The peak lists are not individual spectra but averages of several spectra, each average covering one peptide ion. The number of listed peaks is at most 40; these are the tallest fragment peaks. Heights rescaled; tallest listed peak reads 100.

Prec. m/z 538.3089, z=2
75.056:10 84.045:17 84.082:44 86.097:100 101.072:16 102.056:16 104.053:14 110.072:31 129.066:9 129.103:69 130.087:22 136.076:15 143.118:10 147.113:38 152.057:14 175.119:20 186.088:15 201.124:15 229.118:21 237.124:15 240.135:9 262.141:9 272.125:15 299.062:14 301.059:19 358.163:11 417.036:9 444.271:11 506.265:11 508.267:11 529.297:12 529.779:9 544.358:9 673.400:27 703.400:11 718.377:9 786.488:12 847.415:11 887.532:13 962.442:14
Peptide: STTIEKIQR
Confidence: confident, 99%
Other contenders: none
Chemical formula: C45H82N14O16
Theoretical neutral mass: 1074.6033 Da
Share of listed intensity explained: 41%
Cleavages seen: 5 of 8
Protein match: Glutaredoxin 4 (grxD, P0AC69)
Position in protein: 2-10
Species: Escherichia coli
Order taken from the database: S1-T2, K6-Q8
Peak labels: 84.05 = Imm-E-H2O, 84.08 = Imm-K-NH3, 86.10 = Imm-L/I, 101.07 = Imm-Q, 102.06 = Imm-E, 175.12 = y(1), 262.14 = a(3), 272.13 = b(3)-H2O, 444.27 = y(7)++, 544.36 = y(4), 673.40 = y(5), 786.49 = y(6), 887.53 = y(7)

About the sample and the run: The sample is from Escherichia coli. Acquired with HCD fragmentation.